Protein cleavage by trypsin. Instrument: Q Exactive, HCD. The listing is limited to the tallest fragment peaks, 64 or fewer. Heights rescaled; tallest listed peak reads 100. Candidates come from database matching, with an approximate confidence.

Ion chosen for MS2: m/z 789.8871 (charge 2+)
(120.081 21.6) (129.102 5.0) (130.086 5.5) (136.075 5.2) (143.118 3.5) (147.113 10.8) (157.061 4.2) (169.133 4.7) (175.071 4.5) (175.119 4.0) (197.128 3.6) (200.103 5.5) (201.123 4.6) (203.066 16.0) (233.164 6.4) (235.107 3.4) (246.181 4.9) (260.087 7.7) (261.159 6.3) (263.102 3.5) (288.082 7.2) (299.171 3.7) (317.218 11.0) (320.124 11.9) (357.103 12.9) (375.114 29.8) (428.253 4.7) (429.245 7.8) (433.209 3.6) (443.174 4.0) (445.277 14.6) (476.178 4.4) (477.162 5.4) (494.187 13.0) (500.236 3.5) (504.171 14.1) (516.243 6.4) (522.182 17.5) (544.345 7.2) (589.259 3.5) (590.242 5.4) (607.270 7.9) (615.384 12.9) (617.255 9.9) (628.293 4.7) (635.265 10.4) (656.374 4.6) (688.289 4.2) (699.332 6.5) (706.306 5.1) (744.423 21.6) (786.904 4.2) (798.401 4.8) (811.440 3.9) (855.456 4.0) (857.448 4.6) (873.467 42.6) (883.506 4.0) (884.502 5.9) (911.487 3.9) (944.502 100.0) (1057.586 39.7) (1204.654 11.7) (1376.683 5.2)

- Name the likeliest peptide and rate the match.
  1. SDGDFLAEEAVQAVK	99%

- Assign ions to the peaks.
  immonium F = 120.081; y1-18 = 129.102; y1-17 = 130.086; y1 = 147.113; a2 = 175.071; int(QA) = 200.103; b2 = 203.066; int(FL-28) = 233.164; int(DF-28) = 235.107; y2 = 246.181; b3 = 260.087; int(FL) = 261.159; int(DF) = 263.102; int(DGD) = 288.082; int(AVQ) = 299.171; y3 = 317.218; int(GDF) = 320.124; b4-18 = 357.103; b4 = 375.114; y4-17 = 428.253; int(GDFL) = 433.209; y4 = 445.277; a5 = 494.187; b5-18 = 504.171; b5 = 522.182; y5 = 544.345; a6 = 607.270; y6 = 615.384; b6-18 = 617.255; b6 = 635.265; b7-18 = 688.289; b7 = 706.306; y7 = 744.423; y8-18 = 855.456; y8 = 873.467; y9 = 944.502; y10 = 1057.586; y11 = 1204.654

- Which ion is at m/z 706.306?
  The peak at m/z 706.306 is b7: the first 7 residues (SDGDFLA), charge 1+.

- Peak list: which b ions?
  b2, b3, b4, b5, b6 and b7.

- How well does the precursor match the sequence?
  The expected m/z is 789.8859, making the error +1.5 ppm.

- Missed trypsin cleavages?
  Missed sites: 0.